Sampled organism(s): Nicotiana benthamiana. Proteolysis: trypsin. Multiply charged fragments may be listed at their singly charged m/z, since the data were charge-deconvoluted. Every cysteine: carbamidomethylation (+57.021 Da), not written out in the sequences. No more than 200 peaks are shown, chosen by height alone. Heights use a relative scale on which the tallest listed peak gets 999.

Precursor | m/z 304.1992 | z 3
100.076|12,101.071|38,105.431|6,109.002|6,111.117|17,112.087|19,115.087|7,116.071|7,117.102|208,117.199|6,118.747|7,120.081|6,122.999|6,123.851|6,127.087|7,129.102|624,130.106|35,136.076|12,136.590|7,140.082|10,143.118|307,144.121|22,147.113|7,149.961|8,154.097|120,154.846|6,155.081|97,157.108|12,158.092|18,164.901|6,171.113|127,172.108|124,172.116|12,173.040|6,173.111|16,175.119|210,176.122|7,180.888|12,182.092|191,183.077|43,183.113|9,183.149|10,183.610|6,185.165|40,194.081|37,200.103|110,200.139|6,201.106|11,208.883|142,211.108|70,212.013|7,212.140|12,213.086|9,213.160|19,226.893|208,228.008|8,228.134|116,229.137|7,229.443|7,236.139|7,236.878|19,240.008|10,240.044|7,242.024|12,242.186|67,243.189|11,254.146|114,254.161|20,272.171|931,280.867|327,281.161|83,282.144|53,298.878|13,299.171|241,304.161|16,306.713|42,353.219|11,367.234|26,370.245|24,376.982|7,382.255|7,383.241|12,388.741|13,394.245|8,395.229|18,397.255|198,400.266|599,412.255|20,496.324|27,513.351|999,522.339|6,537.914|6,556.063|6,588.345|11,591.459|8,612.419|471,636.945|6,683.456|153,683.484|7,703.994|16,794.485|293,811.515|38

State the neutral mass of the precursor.
Take the m/z, subtract 1.00728, multiply what remains by 3, and you get 909.576 Da.

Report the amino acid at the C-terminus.
R, that is, arginine.

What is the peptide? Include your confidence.
VQAVLKPR [99%]

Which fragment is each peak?
mz,ion
175.12,y1
272.17,y2
136.59,y2(2+)
400.27,y3
513.35,y4
612.42,y5
306.71,y5(2+)
683.46,y6
811.52,y7
228.13,b2
299.17,b3
157.11,y1-H2O
158.09,y1-NH3
254.16,y2-H2O
382.26,y3-H2O
383.24,y3-NH3
496.32,y4-NH3
794.49,y7-NH3
211.11,b2-NH3
281.16,b3-H2O
282.14,b3-NH3
200.14,a2
143.12,AV-CO internal
171.11,AV internal
172.11,QA-CO internal
185.17,VL-CO internal
200.10,QA internal
213.16,VL internal
242.19,LK internal
412.26,QAVL internal
101.07,immonium Q
112.09,immonium R-NH3
144.12,AV-CO internal M+1
172.12,AV internal M+1
173.11,QA-CO internal M+1
176.12,y1 M+1
201.11,QA internal M+1
229.14,b2 M+1
243.19,LK internal M+1